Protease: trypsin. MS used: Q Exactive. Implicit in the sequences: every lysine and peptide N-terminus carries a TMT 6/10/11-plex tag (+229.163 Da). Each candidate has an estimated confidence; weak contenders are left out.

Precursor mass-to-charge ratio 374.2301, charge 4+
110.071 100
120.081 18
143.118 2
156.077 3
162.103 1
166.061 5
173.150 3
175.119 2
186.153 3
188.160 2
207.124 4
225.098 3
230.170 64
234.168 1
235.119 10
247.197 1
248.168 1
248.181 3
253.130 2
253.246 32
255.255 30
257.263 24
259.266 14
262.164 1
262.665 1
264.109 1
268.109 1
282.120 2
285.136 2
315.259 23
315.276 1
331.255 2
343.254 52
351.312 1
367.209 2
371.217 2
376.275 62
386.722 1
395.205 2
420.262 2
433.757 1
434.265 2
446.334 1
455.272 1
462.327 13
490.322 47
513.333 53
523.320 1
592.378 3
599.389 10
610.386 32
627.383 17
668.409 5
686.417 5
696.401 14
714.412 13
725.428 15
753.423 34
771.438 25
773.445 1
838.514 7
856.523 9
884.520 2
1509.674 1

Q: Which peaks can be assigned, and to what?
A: 376.275 is y1+ +K, 513.333 is y2+ +H, 610.386 is y3+ +P, 434.265 is y6++ +SGL, 343.254 is b1+ +L, 490.322 is b2+ +F, 627.383 is b3+ +H, 714.412 is b4+ +S, 771.438 is b5+ +G, 884.520 is b6+ +L, 592.378 is y3-H2O+, 696.401 is b4-H2O+, 753.423 is b5-H2O+, 433.757 is b6-H2O++, 315.259 is a1+, 462.327 is a2+, 599.389 is a3+, 686.417 is a4+, 856.523 is a6+, 207.124 is int. PH-CO, 225.098 is int. HS, 235.119 is int. PH, 264.109 is int. HSG-H2O, 282.120 is int. HSG, 285.136 is int. FH, 395.205 is int. HSGL, 110.071 is immonium H, 120.081 is immonium F, 230.170 is cleaved tag

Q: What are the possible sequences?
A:
1. LFHSGLPHK - almost certain